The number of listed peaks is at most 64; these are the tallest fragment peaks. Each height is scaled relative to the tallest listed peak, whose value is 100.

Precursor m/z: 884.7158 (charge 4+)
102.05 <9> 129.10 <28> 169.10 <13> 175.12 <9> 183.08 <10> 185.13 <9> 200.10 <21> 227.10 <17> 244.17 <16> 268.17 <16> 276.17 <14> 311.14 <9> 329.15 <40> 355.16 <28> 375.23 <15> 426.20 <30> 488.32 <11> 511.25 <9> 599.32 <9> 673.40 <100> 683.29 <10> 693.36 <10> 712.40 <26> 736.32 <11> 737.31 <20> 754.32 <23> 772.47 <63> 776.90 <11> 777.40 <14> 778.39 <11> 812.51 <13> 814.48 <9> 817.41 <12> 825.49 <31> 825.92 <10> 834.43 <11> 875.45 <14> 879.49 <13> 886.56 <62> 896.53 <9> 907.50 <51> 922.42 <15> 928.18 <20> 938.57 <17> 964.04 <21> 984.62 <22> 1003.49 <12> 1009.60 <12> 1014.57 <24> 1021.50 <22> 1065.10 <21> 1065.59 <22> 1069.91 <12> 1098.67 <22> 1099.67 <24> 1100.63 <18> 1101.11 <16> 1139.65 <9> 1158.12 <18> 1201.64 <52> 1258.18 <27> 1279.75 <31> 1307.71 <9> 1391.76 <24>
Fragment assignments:
244.17 y2 +PK
812.51 y7
1279.75 y12
814.48 y15++ +GYK
907.50 y17++ +GE
964.04 y18++ +I
1014.57 y19++ +T
1065.10 y20++ +T
1158.12 y22++ +DA
1201.64 y23++ +S
1258.18 y24++ +I
1307.71 y25++ +V
1391.76 y27++ +PA
928.18 y27+++
1069.91 y31+++
200.10 b2 +QA
329.15 b3 +E
426.20 b4 +P
683.29 b6 +EQ
922.42 b9 +APA
1021.50 b10 +V
129.10 y1-H2O
183.08 b2-NH3
311.14 b3-H2O
736.32 b7-H2O
737.31 b7-NH3
1003.49 b10-H2O
169.10 int. AP
227.10 int. EP
268.17 int. PAV
355.16 int. PEQ
102.05 immonium E
Proposed peptide: QAEPEQAPAVISDATTIGEGYKPAVAEPKLVMPK (99%)
Mass error: +1.7 ppm | Matched intensity: 50% | Backbone bonds with an ion: 17 of 33 | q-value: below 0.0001 | Protein: Protein translocase subunit SecA (secA, B2UPV6) | Location: 1032-1065 | Organism: Akkermansia muciniphila | Measured neutral mass: 3534.834 Da | Residues the ladder does not order: Q1-A2, E5-Q6, P8-A9, D13-A14, G18-E19, G20-K22, P23-E27, P28-M32, P33-K34
Likely co-fragmented peptide: IAGGKDGIILAEDGNQNVLVGQIVTR [z=3] - y1 175.12, b2 185.13, y2 276.17, y3 375.23, y4 488.32, b7 599.32, y6 673.40, b8 712.40, y7 772.47, b9 825.49, b10 938.57, y9 984.62, b11 1009.60, y10 1098.67

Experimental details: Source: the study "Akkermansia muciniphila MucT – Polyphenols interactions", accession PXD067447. The biological material was derived from Akkermansia muciniphila ATCC BAA-835. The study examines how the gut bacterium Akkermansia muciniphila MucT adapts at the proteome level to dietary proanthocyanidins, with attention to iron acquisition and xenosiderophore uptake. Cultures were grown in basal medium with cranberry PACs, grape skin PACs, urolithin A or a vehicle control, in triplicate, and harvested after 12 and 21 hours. Recorded for this sample: strain: MucT (ATCC BAA-835); material: cells; medium: basal medium; treatment: vehicle control; time: 12 h. Proteolysis: trypsin. The spectra come from Orbitrap Exploris 480, and fragmentation was by HCD.